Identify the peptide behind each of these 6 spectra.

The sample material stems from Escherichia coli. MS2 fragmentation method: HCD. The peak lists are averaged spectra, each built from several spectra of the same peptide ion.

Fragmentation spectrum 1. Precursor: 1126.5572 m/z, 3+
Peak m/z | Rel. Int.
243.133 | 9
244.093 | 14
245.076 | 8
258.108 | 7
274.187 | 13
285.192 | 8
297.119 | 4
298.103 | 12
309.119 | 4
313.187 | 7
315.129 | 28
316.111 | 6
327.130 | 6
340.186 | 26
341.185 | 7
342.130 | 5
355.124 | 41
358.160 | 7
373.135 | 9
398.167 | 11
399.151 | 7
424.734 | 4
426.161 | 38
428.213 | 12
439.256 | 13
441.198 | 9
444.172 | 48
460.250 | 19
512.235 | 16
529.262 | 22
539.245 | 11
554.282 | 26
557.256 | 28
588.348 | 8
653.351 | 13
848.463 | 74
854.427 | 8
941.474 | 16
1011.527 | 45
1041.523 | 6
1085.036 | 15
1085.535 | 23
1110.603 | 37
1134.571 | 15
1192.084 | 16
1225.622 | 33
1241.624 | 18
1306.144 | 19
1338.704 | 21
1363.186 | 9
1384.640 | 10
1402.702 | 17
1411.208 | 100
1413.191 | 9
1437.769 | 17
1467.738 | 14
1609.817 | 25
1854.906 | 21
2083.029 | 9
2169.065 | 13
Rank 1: EDAGALPIEVDVSNLNMGDVIDVYPYKGEVR (confidence 99%)
Explained peaks: 243.13 internal IE; 244.09 internal DAG; 245.08 b_2; 274.19 y_2; 298.10 b_3-H2O; 313.19 internal AGAL; 315.13 internal DAGA; 316.11 b_3; 340.19 internal PIE; 341.19 internal PIE isotope; 355.12 b_4-H2O; 373.14 b_4; 424.73 y_7²⁺; 426.16 b_5-H2O; 439.26 internal PIEV; 444.17 b_5; 460.25 y_4; 529.26 a_6; 539.25 b_6-H2O; 554.28 internal PIEVD; 557.26 b_6; 588.35 y_5; 653.35 internal PIEVDV; 848.46 y_7; 1011.53 y_8; 1041.52 y_18²⁺; 1085.04 y_19²⁺; 1085.54 y_19²⁺ isotope; 1110.60 y_9; 1134.57 y_20²⁺; 1192.08 y_21²⁺; 1225.62 y_10; 1241.62 y_22²⁺; 1306.14 y_23²⁺; 1338.70 y_11; 1402.70 y_25-NH3²⁺; 1411.21 y_25²⁺; 1437.77 y_12; 1467.74 y_26²⁺; 1609.82 y_14; 1854.91 y_16; 2169.07 y_19

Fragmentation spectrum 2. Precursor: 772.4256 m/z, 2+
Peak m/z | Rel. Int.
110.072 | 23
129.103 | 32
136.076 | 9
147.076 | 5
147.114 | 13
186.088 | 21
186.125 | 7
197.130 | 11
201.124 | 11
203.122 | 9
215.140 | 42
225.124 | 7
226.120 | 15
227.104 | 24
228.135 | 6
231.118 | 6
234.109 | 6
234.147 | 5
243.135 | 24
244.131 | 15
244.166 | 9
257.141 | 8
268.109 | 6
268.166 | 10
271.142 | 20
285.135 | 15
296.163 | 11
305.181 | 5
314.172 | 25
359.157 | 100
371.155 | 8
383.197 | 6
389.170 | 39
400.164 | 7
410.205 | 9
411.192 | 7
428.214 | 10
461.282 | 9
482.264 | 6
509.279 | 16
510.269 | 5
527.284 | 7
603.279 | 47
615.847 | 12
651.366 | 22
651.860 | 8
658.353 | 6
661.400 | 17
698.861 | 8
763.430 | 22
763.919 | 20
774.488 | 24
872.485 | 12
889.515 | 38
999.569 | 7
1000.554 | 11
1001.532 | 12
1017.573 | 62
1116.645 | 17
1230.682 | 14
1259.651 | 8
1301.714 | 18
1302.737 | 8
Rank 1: ELANVQDLTVRGTK (confidence 99%)
Explained peaks: 129.10 y_1-H2O; 147.11 y_1; 186.09 internal AN; 201.12 internal TV; 215.14 a_2; 225.12 b_2-H2O; 228.14 internal VQ; 243.14 b_2; 296.16 b_3-H2O; 305.18 y_3; 314.17 b_3; 410.21 b_4-H2O; 411.19 b_4-NH3; 428.21 b_4; 461.28 y_4; 527.28 b_5; 615.85 y_11²⁺; 651.37 y_12²⁺; 651.86 y_12²⁺ isotope; 661.40 y_6; 763.43 precursor-H2O²⁺; 763.92 precursor-NH3²⁺; 774.49 y_7; 872.49 y_8-NH3; 889.52 y_8; 999.57 y_9-H2O; 1000.55 y_9-NH3; 1017.57 y_9; 1116.65 y_10; 1230.68 y_11; 1301.71 y_12; 1302.74 y_12 isotope

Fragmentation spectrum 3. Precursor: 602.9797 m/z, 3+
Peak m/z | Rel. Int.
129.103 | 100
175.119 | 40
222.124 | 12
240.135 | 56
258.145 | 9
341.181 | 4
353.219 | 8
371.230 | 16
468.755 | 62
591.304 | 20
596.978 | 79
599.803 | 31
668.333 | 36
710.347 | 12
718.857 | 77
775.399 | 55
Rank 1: EKITHFDHERIPER (confidence 90%)
Explained peaks: 175.12 y_1; 240.14 b_2-H2O; 258.15 b_2; 353.22 b_3-H2O; 371.23 b_3; 468.76 y_7²⁺; 596.98 precursor-H2O³⁺; 599.80 y_9²⁺; 668.33 y_10²⁺; 710.35 y_11-NH3²⁺; 718.86 y_11²⁺; 775.40 y_12²⁺

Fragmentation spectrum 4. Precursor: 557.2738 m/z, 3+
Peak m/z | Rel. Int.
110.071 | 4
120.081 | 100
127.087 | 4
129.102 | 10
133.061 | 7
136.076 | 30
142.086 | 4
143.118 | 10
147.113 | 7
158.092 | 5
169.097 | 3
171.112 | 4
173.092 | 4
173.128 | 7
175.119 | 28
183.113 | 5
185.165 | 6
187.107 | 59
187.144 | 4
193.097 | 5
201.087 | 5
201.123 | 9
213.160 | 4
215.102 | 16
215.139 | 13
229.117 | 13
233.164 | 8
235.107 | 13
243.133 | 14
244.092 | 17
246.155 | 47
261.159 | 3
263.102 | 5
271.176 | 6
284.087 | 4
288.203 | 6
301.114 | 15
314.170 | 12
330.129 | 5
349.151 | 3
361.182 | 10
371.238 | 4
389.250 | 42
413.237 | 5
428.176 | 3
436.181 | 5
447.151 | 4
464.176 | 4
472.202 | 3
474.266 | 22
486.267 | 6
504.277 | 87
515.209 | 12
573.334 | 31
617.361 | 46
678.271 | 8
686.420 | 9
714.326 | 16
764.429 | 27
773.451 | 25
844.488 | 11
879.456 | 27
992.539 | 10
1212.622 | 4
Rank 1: DVDQGYLDFLDTLR (confidence 99%)
Explained peaks: 120.08 imm F; 136.08 imm Y; 158.09 y_1-NH3; 175.12 y_1; 187.11 a_2; 187.14 internal TL-CO; 201.12 internal LD-CO; 215.10 b_2; 215.14 internal TL; 229.12 internal LD; 233.16 internal FL-CO; 235.11 internal DF-CO; 244.09 internal DQ; 261.16 internal FL; 263.10 internal DF; 271.18 y_2-NH3; 288.20 y_2; 301.11 internal DQG; 330.13 b_3; 349.15 internal QGY; 371.24 y_3-H2O; 389.25 y_3; 464.18 internal DQGY; 486.27 y_4-H2O; 504.28 y_4; 515.21 b_5; 617.36 y_5; 678.27 b_6; 764.43 y_6; 879.46 y_7; 992.54 y_8; 1212.62 y_10

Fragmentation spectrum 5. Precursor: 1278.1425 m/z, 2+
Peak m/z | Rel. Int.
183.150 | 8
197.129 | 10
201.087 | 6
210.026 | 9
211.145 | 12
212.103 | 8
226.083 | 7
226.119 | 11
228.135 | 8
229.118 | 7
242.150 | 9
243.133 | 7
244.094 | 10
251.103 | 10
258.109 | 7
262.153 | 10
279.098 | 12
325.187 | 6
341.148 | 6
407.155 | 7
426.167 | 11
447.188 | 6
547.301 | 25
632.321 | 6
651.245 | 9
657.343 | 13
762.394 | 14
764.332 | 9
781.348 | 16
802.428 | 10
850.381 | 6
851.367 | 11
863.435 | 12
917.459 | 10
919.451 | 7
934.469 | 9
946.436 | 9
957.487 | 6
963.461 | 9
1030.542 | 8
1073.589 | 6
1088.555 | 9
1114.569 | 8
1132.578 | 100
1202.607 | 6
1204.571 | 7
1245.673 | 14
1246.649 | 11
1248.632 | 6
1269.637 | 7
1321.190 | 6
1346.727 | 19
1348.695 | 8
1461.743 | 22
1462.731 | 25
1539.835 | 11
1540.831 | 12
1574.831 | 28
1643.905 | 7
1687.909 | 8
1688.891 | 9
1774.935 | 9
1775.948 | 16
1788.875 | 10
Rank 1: DYFAGNLSIIDTLPTATGGTPFQR (confidence 99%)
Explained peaks: 183.15 internal LP-CO; 211.15 internal LP; 228.14 internal NL; 229.12 internal ID; 251.10 a_2; 279.10 b_2; 426.17 b_3; 547.30 y_4; 651.25 b_6-NH3; 762.39 y_7; 764.33 b_7-NH3; 781.35 b_7; 850.38 b_8-H2O; 851.37 b_8-NH3; 863.44 y_8; 917.46 y_9-NH3; 934.47 y_9; 963.46 b_9-H2O; 1114.57 y_11-H2O; 1132.58 y_11; 1245.67 y_12; 1269.64 precursor-NH3²⁺; 1346.73 y_13; 1461.74 y_14; 1462.73 y_14 isotope; 1574.83 y_15; 1687.91 y_16; 1688.89 y_16 isotope; 1774.94 y_17; 1775.95 y_17 isotope

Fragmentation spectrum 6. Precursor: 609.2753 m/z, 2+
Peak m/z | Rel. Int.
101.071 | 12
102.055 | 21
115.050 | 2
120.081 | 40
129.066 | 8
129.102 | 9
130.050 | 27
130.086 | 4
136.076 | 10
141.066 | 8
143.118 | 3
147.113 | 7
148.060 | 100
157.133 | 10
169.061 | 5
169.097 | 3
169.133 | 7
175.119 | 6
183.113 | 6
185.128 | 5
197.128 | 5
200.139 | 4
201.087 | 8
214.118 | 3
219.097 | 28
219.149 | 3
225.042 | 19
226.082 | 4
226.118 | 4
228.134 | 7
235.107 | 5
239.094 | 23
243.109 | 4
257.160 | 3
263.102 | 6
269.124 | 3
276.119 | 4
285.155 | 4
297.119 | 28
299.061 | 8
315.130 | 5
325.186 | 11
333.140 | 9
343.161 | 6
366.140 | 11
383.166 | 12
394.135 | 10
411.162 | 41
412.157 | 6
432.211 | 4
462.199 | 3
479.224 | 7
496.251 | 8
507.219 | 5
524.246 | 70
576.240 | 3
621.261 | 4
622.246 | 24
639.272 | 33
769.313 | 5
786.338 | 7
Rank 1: E(-18.01)GQNLDFVGGAE (confidence 99%)
Explained peaks: 101.07 imm Q; 102.06 imm E; 115.05 internal GG; 120.08 imm F; 129.07 internal GA; 130.05 y_1-H2O; 141.07 a_2; 148.06 y_1; 169.06 b_2; 200.14 internal NL-CO; 201.09 y_2-H2O; 214.12 internal VGG; 219.10 y_2; 228.13 internal NL; 235.11 internal DF-CO; 243.11 internal QN; 263.10 internal DF; 269.12 a_3; 276.12 y_3; 285.16 internal VGGA; 297.12 b_3; 315.13 y_4-H2O; 333.14 y_4; 343.16 internal NLD; 383.17 a_4; 394.14 b_4-NH3; 411.16 b_4; 432.21 y_5; 496.25 a_5; 507.22 b_5-NH3; 524.25 b_5; 621.26 b_6-H2O; 622.25 b_6-NH3; 639.27 b_6; 769.31 b_7-NH3; 786.34 b_7